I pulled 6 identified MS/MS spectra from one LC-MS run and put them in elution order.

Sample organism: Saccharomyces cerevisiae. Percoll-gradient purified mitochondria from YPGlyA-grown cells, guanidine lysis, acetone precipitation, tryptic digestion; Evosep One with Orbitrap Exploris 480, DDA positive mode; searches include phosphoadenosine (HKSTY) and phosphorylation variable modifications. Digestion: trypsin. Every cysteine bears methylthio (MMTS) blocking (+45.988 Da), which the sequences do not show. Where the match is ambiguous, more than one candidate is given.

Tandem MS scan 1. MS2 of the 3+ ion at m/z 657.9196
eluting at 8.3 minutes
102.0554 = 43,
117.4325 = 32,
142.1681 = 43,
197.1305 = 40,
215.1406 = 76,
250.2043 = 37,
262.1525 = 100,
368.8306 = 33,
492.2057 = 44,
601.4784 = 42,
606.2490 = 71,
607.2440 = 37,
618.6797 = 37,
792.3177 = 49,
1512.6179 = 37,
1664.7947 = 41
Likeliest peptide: ELPHDDNDDEDANDDSR
Chance of being right: 0.90
PTMs: none
Formula: C75H110N24O39
Error: +0.4 ppm
From protein: Low affinity vacuolar monovalent cation/H(+) antiporter (VNX1, P42839)
Assignments:
262.1525,y2
492.2057,y4
606.2490,y5
792.3177,y7
102.0554,a1
215.1406,a2

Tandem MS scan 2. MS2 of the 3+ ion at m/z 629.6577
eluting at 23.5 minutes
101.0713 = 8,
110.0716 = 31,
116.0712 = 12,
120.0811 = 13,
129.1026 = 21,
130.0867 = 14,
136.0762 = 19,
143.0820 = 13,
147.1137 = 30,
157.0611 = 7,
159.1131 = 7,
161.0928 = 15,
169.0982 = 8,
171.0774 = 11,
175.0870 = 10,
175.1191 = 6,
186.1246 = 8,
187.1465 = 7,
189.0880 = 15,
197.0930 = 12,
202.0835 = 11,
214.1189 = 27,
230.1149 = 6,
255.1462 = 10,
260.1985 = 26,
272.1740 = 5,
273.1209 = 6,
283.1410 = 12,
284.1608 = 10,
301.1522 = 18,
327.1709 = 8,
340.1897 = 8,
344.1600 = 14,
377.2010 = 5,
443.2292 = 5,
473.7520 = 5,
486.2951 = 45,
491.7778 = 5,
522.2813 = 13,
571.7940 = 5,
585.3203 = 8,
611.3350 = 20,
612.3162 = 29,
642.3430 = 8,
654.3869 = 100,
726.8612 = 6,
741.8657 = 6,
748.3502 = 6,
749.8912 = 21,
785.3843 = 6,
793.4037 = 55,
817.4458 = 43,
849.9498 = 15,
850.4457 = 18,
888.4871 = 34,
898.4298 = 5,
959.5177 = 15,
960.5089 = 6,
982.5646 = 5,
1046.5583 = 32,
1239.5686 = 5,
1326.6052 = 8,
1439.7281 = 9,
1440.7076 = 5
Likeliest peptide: STLSSQNGNRPQLEDIK
Chance of being right: 0.90
PTMs: none
Formula: C77H131N25O30
Error: +1.0 ppm
From protein: Protein arginine methyltransferase NDUFAF7 homolog, mitochondrial (YKL162C, P36052)
Assignments:
147.1137,y1
260.1985,y2
585.3203,y10^2
642.3430,y11^2
749.8912,y13^2
793.4037,y14^2
849.9498,y15^2
189.0880,b2
129.1026,y1-H2O
130.0867,y1-NH3
171.0774,b2-H2O
284.1608,b3-H2O
161.0928,a2
101.0713,imm Q
850.4457,y15^2 13C

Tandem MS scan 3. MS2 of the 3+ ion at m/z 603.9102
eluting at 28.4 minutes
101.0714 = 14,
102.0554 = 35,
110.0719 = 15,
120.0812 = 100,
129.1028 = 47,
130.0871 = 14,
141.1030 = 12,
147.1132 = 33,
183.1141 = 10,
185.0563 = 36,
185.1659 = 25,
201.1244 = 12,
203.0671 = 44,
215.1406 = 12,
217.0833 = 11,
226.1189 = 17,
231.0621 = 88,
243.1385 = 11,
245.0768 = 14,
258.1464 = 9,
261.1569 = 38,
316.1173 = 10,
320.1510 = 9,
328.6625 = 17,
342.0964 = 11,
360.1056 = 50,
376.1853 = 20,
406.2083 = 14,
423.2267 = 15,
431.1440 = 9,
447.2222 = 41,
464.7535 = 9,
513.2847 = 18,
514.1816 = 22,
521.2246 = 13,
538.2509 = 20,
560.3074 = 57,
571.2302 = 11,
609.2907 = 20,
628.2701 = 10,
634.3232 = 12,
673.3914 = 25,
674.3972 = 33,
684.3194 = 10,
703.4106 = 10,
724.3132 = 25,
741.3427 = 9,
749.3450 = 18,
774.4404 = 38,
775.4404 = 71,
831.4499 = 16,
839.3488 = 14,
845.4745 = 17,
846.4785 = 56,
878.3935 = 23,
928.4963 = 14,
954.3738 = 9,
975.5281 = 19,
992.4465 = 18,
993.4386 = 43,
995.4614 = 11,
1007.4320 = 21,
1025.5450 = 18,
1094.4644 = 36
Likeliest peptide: FGDHNLGDDDDADFEK
Chance of being right: 0.99
PTMs: none
Formula: C76H104N20O32
Error: -2.1 ppm
From protein: Uncharacterized protein YKL187C (YKL187C, P34231)
Assignments:
147.1132,y1
423.2267,y3
538.2509,y4
609.2907,y5
724.3132,y6
839.3488,y7
954.3738,y8
571.2302,b5
684.3194,b6
741.3427,b7
129.1028,y1-H2O
130.0871,y1-NH3
258.1464,y2-H2O
521.2246,y4-NH3
102.0554,imm E
110.0719,imm H
120.0812,imm F

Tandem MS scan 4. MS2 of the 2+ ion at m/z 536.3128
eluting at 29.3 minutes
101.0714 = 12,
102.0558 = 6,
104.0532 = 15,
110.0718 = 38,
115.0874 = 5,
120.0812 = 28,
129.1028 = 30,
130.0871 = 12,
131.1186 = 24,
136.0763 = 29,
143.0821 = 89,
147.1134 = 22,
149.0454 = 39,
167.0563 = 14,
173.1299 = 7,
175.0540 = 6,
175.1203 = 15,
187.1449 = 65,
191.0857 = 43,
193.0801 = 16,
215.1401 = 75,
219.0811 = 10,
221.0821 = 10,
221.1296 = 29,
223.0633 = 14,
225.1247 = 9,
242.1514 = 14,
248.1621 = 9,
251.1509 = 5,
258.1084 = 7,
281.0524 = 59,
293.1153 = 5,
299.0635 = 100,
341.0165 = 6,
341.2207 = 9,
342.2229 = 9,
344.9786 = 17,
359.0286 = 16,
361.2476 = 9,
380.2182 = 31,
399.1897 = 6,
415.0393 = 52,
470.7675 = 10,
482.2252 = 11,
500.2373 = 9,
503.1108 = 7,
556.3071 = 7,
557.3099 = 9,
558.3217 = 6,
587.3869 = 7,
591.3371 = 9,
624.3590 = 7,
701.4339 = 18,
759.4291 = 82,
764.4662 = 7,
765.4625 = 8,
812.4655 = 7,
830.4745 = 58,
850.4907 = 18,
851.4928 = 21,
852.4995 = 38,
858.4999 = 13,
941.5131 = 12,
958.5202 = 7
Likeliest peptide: LQENSVILR
Chance of being right: 0.90
PTMs: none
Formula: C46H82N14O15
Error: +2.5 ppm
From protein: Sigma-like sequence protein 1, mitochondrial (SLS1, P42900)
Assignments:
175.1203,y1
587.3869,y5
701.4339,y6
830.4745,y7
958.5202,y8
242.1514,b2
812.4655,y7-H2O
941.5131,y8-NH3
470.7675,y8-H2O^2
225.1247,b2-NH3
101.0714,imm Q
102.0558,imm E

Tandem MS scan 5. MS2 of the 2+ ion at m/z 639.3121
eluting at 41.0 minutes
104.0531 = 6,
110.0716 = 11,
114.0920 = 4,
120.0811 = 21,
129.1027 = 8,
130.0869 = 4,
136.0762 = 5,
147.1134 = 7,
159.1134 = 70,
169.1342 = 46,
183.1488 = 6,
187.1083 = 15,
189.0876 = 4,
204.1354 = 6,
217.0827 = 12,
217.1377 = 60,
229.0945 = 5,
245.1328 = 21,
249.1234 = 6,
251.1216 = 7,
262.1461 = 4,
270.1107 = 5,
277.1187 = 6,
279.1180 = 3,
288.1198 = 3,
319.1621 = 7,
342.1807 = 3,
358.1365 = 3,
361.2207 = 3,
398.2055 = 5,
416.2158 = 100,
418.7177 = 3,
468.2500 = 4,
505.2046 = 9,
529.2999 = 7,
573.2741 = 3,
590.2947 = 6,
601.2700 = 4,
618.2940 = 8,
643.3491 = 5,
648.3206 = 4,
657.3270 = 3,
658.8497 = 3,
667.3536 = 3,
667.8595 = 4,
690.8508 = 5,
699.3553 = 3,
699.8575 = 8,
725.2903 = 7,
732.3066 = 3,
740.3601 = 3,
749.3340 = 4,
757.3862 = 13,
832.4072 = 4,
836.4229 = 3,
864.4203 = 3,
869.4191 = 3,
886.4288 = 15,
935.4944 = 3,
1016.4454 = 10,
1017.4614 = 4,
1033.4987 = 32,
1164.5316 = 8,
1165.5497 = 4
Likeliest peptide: IMFENNIPGDK
Chance of being right: 0.99
PTMs: none
Formula: C56H88N14O18S
Error: -2.0 ppm
From protein: Small ribosomal subunit protein bS21m (MRP21, P38175)
Assignments:
147.1134,y1
319.1621,y3
416.2158,y4
529.2999,y5
643.3491,y6
757.3862,y7
886.4288,y8
1033.4987,y9
1164.5316,y10
245.1328,b2
749.3340,b6
129.1027,y1-H2O
130.0869,y1-NH3
398.2055,y4-H2O
740.3601,y7-NH3
732.3066,b6-NH3
217.1377,a2
229.0945,internal-NN
249.1234,internal-FE-CO
251.1216,internal-MF-CO
270.1107,internal-PGD
277.1187,internal-FE
279.1180,internal-MF
342.1807,internal-NNI
358.1365,internal-ENN
505.2046,internal-FENN
104.0531,imm M
120.0811,imm F

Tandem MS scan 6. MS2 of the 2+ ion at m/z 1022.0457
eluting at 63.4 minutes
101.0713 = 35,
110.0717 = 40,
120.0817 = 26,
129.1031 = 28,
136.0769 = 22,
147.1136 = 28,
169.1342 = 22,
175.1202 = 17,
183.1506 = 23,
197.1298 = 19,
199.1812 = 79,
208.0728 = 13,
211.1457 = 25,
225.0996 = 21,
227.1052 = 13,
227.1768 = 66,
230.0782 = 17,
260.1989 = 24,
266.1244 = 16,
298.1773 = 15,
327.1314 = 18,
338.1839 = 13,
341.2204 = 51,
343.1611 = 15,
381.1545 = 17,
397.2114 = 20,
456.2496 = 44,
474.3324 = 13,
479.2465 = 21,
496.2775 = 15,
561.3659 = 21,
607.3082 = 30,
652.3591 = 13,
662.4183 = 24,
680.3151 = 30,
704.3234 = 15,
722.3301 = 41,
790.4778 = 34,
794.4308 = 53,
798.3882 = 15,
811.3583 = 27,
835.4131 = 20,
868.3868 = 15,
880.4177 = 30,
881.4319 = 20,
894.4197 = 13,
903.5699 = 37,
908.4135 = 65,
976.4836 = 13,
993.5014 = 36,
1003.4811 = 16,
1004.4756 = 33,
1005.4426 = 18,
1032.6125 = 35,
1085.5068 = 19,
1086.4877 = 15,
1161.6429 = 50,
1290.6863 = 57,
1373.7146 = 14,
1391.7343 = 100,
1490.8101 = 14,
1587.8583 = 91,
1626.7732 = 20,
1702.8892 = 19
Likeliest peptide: LLNDPVTEEELQTSTILK
Chance of being right: 0.99
PTMs: none
Formula: C89H151N21O33
Error: -0.7 ppm
From protein: Heme-binding protein HMX1 (HMX1, P32339)
Assignments:
147.1136,y1
260.1989,y2
474.3324,y4
561.3659,y5
662.4183,y6
790.4778,y7
1032.6125,y9
1161.6429,y10
1290.6863,y11
1391.7343,y12
1490.8101,y13
1587.8583,y14
794.4308,y14^2
1702.8892,y15
227.1768,b2
341.2204,b3
456.2496,b4
129.1031,y1-H2O
1373.7146,y12-H2O
993.5014,b9-H2O
199.1812,a2
169.1342,internal-PV-CO
197.1298,internal-PV
230.0782,internal-ND
298.1773,internal-PVT
327.1314,internal-NDP
343.1611,internal-LND
101.0713,imm Q